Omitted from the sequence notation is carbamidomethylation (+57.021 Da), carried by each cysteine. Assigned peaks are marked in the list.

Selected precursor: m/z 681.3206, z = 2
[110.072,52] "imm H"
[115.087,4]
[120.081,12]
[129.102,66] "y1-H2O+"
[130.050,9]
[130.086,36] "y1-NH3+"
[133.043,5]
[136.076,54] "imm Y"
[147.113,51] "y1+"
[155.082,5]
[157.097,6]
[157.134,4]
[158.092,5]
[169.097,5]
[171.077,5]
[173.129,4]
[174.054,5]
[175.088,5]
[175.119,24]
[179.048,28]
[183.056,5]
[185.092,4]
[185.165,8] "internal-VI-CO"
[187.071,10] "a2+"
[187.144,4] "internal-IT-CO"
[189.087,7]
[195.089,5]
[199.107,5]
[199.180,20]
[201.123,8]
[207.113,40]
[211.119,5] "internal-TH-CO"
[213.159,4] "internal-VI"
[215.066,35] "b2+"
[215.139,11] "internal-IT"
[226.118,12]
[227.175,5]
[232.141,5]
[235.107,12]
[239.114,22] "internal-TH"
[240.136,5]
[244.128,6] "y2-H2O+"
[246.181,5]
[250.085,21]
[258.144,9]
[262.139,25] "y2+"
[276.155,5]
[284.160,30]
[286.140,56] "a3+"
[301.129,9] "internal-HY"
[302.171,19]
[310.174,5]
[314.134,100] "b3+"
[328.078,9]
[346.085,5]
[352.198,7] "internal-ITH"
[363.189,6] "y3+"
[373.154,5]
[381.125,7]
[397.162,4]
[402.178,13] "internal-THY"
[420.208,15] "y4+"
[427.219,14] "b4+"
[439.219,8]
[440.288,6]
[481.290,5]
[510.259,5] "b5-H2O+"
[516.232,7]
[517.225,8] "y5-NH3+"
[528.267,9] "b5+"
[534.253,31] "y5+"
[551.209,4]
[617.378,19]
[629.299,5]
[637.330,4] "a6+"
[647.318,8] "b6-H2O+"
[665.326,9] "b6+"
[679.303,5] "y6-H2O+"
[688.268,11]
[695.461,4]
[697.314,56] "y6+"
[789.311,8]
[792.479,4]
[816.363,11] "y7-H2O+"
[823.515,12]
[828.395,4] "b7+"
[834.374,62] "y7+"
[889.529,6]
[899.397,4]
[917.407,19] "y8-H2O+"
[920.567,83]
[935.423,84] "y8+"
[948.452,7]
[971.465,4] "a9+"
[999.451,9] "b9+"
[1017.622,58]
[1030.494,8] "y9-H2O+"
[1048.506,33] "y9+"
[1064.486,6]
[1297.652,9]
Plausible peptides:
1. [Formyl]-GEVITHYNGTDK (prob. 90%)
Mods: formylation on the N-terminus
Calculated mass: 1360.6259 Da
Precursor error: +0.5 ppm
Share of listed intensity explained: 60%
Bond coverage: 10 of 11
Organism: Spodoptera frugiperda

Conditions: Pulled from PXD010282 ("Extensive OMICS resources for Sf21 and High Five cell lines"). The study covers Spodoptera frugiperda and Trichoplusia ni. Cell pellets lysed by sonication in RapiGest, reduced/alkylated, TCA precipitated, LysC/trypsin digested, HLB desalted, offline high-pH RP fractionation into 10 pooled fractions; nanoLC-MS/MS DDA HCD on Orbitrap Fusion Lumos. Recorded for this sample: strain: Sf21; material: cells; extract: tryptic peptides, high pH reversed-phase prefractionated; method: MaxQuant Andromeda peak list, HCD FTMS. The proteins underwent trypsin digestion. Fragments with a clear isotope pattern were recalculated as singly charged ions.